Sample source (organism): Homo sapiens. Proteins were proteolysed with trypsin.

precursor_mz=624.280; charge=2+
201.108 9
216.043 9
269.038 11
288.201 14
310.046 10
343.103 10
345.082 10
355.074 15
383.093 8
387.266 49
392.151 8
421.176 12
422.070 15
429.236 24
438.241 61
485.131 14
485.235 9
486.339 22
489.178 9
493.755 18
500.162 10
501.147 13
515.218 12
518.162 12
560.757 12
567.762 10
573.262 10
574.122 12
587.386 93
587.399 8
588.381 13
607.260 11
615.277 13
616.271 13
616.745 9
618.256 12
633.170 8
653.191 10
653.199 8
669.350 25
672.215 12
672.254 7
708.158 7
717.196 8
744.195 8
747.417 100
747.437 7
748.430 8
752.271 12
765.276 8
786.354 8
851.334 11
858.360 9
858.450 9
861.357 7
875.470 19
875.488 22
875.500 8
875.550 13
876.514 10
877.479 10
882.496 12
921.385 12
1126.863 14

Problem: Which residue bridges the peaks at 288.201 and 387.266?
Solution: A gap of 99.065 fits valine (V), residue mass 99.068.

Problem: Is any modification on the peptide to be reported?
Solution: Yes, record phosphorylation on Y1 and carbamidomethylation on C4.

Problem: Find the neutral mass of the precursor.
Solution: Computed: 1246.545 Da. Method: (m/z − 1.00728) × 2.

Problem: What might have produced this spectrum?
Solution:
1. Y[Phospho]EQC[Carbamidomethyl]TVVLR (prob. 0.99)

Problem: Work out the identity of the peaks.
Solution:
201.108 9 unknown
216.043 9 a1+
269.038 11 unknown
288.201 14 y2+
310.046 10 unknown
343.103 10 unknown
345.082 10 a2+
355.074 15 b2-H2O+
383.093 8 unknown
387.266 49 y3+
392.151 8 unknown
421.176 12 unknown
422.070 15 unknown
429.236 24 y7-H2O++
438.241 61 y7++
485.131 14 unknown
485.235 9 unknown
486.339 22 y4+
489.178 9 unknown
493.755 18 y8-H2O++
500.162 10 unknown
501.147 13 b3+
515.218 12 unknown
518.162 12 unknown
560.757 12 unknown
567.762 10 unknown
573.262 10 unknown
574.122 12 unknown
587.386 93 y5+
587.399 8 unknown
588.381 13 unknown
607.260 11 unknown
615.277 13 precursor-H2O++
616.271 13 unknown
616.745 9 unknown
618.256 12 unknown
633.170 8 unknown
653.191 10 unknown
653.199 8 unknown
669.350 25 unknown
672.215 12 unknown
672.254 7 unknown
708.158 7 unknown
717.196 8 unknown
744.195 8 b5-H2O+
747.417 100 y6+
747.437 7 unknown
748.430 8 unknown
752.271 12 unknown
765.276 8 unknown
786.354 8 unknown
851.334 11 unknown
858.360 9 unknown
858.450 9 y7-NH3+
861.357 7 unknown
875.470 19 y7+
875.488 22 unknown
875.500 8 unknown
875.550 13 unknown
876.514 10 unknown
877.479 10 unknown
882.496 12 unknown
921.385 12 unknown
1126.863 14 unknown

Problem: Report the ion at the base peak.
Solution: At m/z 747.417 the ion is y6+, which denotes the last 6 residues (CTVVLR), charge 1+.

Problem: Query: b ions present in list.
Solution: b3.

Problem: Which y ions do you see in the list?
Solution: y2, y3, y4, y5, y6 and y7.

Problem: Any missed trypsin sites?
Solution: No, none.